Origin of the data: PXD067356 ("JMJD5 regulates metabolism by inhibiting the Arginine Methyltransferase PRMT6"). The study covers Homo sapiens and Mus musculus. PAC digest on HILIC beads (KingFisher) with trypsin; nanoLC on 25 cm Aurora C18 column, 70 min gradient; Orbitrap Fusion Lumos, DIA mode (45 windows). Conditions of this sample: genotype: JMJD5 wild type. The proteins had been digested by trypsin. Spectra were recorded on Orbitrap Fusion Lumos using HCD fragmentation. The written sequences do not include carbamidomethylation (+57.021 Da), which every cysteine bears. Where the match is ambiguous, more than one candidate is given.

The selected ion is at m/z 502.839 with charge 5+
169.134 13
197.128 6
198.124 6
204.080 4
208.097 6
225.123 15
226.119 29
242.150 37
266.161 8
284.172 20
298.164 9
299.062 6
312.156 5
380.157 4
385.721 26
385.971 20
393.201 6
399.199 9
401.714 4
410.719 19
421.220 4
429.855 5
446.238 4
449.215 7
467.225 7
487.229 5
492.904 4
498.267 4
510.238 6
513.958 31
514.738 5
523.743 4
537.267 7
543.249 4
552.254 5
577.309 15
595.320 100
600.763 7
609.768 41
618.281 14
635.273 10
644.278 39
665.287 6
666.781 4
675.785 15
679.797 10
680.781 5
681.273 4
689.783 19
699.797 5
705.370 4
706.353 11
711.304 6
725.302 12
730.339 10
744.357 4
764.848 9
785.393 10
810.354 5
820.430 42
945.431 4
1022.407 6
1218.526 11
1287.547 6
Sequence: IQPVSWHHSGGTGDCAPQPVDHK (90%)
Chemical formula: C108H160N34O34S
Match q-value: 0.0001
Stretches of unproven order: I1-Q2, P3-D14, P17-Q18, H22-K23
Labelled peaks:
mz,ion
169.13,internal-PV-CO
197.13,internal-PV
198.12,internal-QP-CO
225.12,b2-NH3+
226.12,internal-QP
242.15,b2+
266.16,y2-H2O+
284.17,y2+
298.16,y5++
312.16,internal-PVD
399.20,y3+
401.71,y7-H2O++
410.72,y7++
446.24,y8++
449.22,internal-PVDH
487.23,b14+++
498.27,y4+
537.27,internal-PQPVD
577.31,y5-H2O+
595.32,y5+
705.37,y6-H2O+
706.35,y6-NH3+
711.30,y14-NH3++
730.34,b14++
744.36,internal-PVSWHH
810.35,b15++
820.43,y7+